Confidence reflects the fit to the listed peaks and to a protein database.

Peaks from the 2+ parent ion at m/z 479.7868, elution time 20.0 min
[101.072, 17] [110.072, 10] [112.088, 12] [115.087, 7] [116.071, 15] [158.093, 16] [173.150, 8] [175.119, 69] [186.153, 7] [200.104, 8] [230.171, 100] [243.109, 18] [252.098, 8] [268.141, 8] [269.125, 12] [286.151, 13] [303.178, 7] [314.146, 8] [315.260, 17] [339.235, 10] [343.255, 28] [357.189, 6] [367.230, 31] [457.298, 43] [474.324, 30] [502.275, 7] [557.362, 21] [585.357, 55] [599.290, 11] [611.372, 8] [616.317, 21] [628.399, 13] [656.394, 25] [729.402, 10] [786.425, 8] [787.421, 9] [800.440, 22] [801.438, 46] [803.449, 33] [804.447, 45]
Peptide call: [TMT6plex]-LNGAAQR - low or [TMT6plex]-LNGAQAR - very low
Measured neutral mass: 957.559 Da
Interpreted peaks (best match):
[101.072, 17](immonium Q) [110.072, 10](?) [112.088, 12](immonium R-17) [115.087, 7](?) [116.071, 15](?) [158.093, 16](y1-17) [173.150, 8](?) [175.119, 69](y1) [186.153, 7](?) [200.104, 8](internal-GAA) [230.171, 100](tag ion) [243.109, 18](internal-NGA) [252.098, 8](?) [268.141, 8](?) [269.125, 12](?) [286.151, 13](y2-17) [303.178, 7](y2) [314.146, 8](internal-NGAA) [315.260, 17](a1) [339.235, 10](?) [343.255, 28](b1) [357.189, 6](y3-17) [367.230, 31](?) [457.298, 43](b2) [474.324, 30](?) [502.275, 7](y5) [557.362, 21](a4) [585.357, 55](b4) [599.290, 11](y6-17) [611.372, 8](?) [616.317, 21](y6) [628.399, 13](a5) [656.394, 25](b5) [729.402, 10](?) [786.425, 8](?) [787.421, 9](?) [800.440, 22](?) [801.438, 46](?) [803.449, 33](?) [804.447, 45](?)

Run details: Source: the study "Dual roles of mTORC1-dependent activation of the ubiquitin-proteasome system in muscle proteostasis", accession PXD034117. Species sampled: Mus musculus. Experimental condition: material: skeletal muscle. Digest: trypsin. Instrument: Q Exactive HF.